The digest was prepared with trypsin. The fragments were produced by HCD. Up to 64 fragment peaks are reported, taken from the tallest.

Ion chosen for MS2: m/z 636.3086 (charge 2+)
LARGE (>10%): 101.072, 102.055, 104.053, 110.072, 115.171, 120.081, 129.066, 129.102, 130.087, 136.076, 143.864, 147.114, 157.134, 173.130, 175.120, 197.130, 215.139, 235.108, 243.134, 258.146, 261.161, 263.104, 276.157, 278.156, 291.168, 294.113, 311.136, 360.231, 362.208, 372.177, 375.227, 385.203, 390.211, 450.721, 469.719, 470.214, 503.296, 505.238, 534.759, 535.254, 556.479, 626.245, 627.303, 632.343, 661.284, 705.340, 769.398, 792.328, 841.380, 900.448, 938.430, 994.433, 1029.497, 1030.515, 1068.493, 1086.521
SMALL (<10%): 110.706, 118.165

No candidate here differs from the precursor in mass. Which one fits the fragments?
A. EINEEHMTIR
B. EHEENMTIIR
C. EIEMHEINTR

Choose C, EIEMHEINTR. The matched b and y ions number 3 for A, 1 for B and 11 for C.

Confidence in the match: 99%
Ion assignments: 102.06 = a1 | 104.05 = imm(M) | 110.07 = imm(H) | 175.12 = y1 | 215.14 = a2 | 243.13 = b2 | 372.18 = b3 | 385.20 = y6++ | 390.21 = y3 | 450.72 = y7++ | 503.30 = y4 | 627.30 = parent-H2O++ | 632.34 = y5 | 769.40 = y6 | 900.45 = y7 | 1029.50 = y8